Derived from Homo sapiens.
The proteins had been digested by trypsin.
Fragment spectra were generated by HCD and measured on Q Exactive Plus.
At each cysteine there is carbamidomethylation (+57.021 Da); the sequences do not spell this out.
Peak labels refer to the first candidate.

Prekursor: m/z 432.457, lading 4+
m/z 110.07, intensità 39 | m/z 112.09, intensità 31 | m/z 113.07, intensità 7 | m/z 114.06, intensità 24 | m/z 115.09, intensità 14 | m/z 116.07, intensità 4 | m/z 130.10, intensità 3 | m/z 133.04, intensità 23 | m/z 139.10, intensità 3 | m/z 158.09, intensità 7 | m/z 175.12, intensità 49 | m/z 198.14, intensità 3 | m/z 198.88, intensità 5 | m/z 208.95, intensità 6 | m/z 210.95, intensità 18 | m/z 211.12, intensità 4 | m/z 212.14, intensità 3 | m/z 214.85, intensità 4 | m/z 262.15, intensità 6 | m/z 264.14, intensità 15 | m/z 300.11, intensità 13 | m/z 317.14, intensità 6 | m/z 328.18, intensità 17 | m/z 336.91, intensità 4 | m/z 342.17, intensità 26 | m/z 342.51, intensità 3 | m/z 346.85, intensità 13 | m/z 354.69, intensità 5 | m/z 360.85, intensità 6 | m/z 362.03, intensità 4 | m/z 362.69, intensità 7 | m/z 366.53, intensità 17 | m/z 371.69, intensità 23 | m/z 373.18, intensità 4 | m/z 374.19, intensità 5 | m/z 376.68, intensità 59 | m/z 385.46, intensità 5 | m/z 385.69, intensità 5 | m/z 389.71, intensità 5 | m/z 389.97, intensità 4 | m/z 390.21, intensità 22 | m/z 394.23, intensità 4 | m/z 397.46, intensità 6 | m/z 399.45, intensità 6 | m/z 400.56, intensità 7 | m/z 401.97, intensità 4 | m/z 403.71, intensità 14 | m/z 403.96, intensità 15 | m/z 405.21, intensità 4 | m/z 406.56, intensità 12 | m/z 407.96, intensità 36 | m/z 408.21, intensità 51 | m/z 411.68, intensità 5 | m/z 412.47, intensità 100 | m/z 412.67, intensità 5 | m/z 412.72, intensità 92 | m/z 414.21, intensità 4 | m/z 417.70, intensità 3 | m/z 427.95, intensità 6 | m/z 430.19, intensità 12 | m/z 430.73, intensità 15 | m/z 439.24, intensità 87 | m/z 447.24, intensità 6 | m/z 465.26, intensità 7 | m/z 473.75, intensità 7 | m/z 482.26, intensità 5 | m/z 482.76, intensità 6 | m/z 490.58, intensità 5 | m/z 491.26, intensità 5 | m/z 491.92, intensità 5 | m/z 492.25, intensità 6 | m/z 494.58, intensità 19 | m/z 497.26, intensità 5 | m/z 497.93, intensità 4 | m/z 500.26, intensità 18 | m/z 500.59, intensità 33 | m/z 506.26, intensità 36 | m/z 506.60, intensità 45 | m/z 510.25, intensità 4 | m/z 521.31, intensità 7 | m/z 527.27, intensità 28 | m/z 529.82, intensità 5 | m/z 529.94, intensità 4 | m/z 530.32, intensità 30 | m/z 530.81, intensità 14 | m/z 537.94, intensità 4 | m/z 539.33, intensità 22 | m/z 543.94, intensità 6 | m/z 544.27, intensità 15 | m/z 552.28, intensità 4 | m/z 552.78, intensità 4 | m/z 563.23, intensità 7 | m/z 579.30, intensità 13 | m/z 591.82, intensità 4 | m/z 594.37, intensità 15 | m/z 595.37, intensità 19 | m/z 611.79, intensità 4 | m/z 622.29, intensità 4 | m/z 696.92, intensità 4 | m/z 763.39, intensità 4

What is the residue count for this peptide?
Length: 13 residues.

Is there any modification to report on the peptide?
Yes, the peptide is modified: acetylation on the N-terminus and phosphorylation on S6.

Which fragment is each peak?
immonium H 110.07
immonium R-17 112.09
b1 114.06
immonium C(cam) 133.04
y1-17 158.09
y1 175.12
y2 262.15
y4^2 264.14
b5^2 342.17
y3-17 373.18
b6-98^2 376.68
y3 390.21
p-98^4 407.96
p-98^4+i 408.21
p-18^4 427.95
b3 430.19
y7-17^2 430.73
y7^2 439.24
y8-98^2 473.75
y4-17 510.25
y4 527.27
y6-17 763.39

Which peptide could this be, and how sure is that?
(ac)-ACRPRS(ph)PPRHQSR [confident, 99%]

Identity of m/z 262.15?
Ion: y2. m/z: 262.15. Corresponds to the last 2 residues (SR), charge 1+.

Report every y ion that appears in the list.
y1, y2, y3, y4 and y7.